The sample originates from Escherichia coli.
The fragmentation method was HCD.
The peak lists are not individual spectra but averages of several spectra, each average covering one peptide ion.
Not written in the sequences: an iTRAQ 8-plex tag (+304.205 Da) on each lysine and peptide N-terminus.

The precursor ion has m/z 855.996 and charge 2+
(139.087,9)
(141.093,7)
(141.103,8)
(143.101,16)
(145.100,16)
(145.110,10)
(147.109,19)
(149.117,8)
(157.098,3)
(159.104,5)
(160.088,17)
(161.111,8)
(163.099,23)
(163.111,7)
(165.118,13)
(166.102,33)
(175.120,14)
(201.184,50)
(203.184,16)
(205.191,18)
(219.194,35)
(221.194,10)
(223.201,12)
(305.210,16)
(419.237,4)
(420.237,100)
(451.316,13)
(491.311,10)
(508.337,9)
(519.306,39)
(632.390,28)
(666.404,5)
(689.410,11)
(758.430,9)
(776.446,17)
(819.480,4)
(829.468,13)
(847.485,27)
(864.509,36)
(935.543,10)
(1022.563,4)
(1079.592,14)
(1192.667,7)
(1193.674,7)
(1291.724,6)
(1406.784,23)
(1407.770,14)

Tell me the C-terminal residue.
K = lysine.

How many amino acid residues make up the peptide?
Residues: 12.

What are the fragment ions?
305.210  tag ion
420.237  b1
451.316  y1
491.311  a2
508.337  y2
519.306  b2
632.390  b3
666.404  y4
689.410  b4
758.430  b5-H2O
776.446  b5
819.480  a6
829.468  b6-H2O
847.485  b6
864.509  y6
935.543  y7
1022.563  y8
1079.592  y9
1192.667  y10
1193.674  y10 M+1

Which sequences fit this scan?
DVLGSAPTGTGK
Assignment confidence: secure

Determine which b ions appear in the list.
b1, b2, b3, b4, b5 and b6.

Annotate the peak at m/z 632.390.
For m/z 632.390, the assignment is b3: the first 3 residues (DVL), charge 1+.

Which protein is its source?
ATP-dependent RNA helicase SrmB (srmB, P21507), residues 43 to 54.

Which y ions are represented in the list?
y1, y2, y4, y6, y7, y8, y9 and y10.